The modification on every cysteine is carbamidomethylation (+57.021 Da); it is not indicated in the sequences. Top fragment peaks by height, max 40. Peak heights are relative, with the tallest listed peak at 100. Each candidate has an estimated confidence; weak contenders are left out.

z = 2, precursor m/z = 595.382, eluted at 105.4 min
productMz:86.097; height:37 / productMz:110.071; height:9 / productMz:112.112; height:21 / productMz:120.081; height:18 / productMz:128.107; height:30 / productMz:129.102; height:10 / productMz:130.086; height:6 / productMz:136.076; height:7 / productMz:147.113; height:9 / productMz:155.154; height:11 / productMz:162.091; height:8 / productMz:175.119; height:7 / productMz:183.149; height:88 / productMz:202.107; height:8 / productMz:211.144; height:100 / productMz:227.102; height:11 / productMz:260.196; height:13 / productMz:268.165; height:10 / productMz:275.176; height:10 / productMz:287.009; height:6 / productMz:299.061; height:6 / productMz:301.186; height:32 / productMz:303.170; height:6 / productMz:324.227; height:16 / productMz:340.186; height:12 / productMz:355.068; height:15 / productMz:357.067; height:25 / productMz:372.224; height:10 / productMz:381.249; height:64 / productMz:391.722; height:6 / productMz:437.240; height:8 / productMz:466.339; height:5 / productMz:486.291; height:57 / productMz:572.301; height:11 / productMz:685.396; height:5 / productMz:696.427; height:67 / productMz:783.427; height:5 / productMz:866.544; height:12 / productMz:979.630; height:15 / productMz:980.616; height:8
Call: (+26.02)-IALGIPLPEIK, highly likely, 90%
Modifications: an acetaldehyde adduct on the N-terminus
Monoisotopic mass: 1188.7482 Da
Matched intensity: 66%
Cleavages seen: 7 of 10
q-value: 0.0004
Protein match: Carbamoyl-phosphate synthase [ammonia], mitochondrial (Cps1, Q8C196)
Residues: 741-751
Organism: Mus musculus
Order not fixed by the main ion series: I1-A2, P6-L7, P8-E9
Labelled peaks: immonium L/I (86.097) | a_1 (112.112) | y_1-H2O (129.102) | y_1-NH3 (130.086) | y_1 (147.113) | a_2 (183.149) | b_2 (211.144) | internal PE (227.102) | y_2 (260.196) | internal GIP (268.165) | b_3 (324.227) | internal LPE (340.186) | b_4 (381.249) | internal PLPE (437.240) | y_4 (486.291) | y_6 (696.427)

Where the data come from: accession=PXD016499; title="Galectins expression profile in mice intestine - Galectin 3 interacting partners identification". Sample origin: Mus musculus. The sample: strain: C57BL/6; material: jejunum enterocytes. Enzymatic digestion was performed using trypsin. Fragmented by HCD.